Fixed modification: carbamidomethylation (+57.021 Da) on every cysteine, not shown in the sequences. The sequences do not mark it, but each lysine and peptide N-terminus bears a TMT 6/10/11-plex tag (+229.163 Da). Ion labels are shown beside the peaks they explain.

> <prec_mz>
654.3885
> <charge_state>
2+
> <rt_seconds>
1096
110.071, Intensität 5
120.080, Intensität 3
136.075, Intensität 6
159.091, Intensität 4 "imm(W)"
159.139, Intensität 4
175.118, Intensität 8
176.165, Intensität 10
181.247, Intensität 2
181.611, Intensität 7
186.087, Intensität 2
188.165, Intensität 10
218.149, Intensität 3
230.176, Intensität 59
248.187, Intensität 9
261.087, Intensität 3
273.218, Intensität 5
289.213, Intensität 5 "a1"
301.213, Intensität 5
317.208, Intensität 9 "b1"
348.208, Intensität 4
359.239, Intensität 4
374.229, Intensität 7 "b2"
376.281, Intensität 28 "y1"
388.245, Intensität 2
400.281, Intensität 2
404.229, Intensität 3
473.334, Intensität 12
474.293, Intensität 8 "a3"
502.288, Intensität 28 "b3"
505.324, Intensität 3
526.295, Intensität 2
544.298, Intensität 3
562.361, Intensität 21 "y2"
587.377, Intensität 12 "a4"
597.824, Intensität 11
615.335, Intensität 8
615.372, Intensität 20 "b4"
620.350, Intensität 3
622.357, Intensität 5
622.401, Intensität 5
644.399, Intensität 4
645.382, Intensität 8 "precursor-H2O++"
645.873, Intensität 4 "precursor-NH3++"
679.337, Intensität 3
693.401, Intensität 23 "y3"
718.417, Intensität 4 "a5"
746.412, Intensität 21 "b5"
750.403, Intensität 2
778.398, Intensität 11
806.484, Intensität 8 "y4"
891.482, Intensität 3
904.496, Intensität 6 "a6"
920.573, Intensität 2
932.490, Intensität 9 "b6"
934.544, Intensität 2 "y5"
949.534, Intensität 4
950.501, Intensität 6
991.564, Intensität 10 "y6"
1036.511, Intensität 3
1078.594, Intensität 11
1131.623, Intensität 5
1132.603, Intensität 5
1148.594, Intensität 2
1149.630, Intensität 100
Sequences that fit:
  SGQIMWK - 99%
Modifications: only the fixed ones
Error: +11.6 ppm
Explained intensity: 39%
Bond coverage: 6 of 6
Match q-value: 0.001
Source protein: Outer membrane protein assembly factor BamB (bamB, P77774)
Taxon: Escherichia coli
Observed mass: 1306.762 Da
Order taken from the database: none

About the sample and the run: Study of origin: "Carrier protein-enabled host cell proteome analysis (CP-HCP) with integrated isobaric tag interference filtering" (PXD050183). Sample organism: Escherichia coli. Experimental condition: strain: DH5-alpha; material: cell lysate digest; medium: LB broth. The proteins had been digested by trypsin. Fragment spectra were generated by HCD and measured on Orbitrap Fusion.